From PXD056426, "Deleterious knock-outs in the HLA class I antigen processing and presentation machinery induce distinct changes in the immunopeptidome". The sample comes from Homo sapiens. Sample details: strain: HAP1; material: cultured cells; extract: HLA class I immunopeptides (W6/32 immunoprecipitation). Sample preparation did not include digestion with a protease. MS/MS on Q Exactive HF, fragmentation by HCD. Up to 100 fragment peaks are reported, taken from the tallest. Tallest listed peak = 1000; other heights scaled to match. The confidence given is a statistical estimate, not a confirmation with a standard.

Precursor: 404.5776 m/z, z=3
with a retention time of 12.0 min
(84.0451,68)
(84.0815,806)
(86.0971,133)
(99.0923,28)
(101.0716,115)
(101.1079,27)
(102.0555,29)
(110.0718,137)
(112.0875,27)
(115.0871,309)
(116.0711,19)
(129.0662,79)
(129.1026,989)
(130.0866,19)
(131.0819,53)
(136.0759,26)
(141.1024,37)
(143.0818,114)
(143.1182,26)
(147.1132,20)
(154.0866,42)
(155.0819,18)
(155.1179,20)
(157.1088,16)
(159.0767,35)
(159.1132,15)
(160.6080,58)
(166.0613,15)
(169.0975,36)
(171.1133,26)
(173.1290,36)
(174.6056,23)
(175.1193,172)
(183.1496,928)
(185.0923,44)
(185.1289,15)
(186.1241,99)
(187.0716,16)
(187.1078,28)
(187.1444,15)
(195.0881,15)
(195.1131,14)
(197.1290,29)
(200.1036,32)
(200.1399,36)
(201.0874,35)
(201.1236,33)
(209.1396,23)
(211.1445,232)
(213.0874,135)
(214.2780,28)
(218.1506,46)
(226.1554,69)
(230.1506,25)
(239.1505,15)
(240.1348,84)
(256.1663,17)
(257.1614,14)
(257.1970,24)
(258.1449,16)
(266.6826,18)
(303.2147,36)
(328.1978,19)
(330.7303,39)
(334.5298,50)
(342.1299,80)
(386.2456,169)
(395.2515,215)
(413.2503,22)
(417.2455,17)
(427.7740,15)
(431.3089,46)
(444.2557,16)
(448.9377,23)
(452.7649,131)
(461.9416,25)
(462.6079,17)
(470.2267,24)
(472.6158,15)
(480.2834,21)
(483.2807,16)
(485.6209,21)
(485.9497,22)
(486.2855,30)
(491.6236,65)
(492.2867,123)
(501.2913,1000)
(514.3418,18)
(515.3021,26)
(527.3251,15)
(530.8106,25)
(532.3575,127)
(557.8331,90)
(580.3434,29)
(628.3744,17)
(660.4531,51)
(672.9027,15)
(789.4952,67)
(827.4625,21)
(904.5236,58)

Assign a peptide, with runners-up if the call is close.
PLPDEKTKKR (0.99)

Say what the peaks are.
Imm-E-H2O = 84.0451, Imm-K-NH3 = 84.0815, Imm-L/I = 86.0971, Imm-K = 101.1079, Imm-E = 102.0555, Imm-R-NH3 = 112.0875, y1-H2O = 157.1088, y1 = 175.1193, a2 = 183.1496, internal PD-CO = 185.0923, b2 = 211.1445, internal PD = 213.0874, internal KT = 230.1506, internal EK-H2O = 240.1348, internal KK = 257.1970, internal EK = 258.1449, y4++ = 266.6826, y2 = 303.2147, y5++ = 330.7303, y8+++ = 334.5298, internal PDE = 342.1299, y6-H2O++ = 386.2456, y6++ = 395.2515, y3 = 431.3089, y7-NH3++ = 444.2557, y7++ = 452.7649, internal PDEK = 470.2267, y8-H2O++ = 492.2867, y8++ = 501.2913, y4-H2O = 514.3418, y4 = 532.3575, y9++ = 557.8331, y5 = 660.4531, y6 = 789.4952, y7 = 904.5236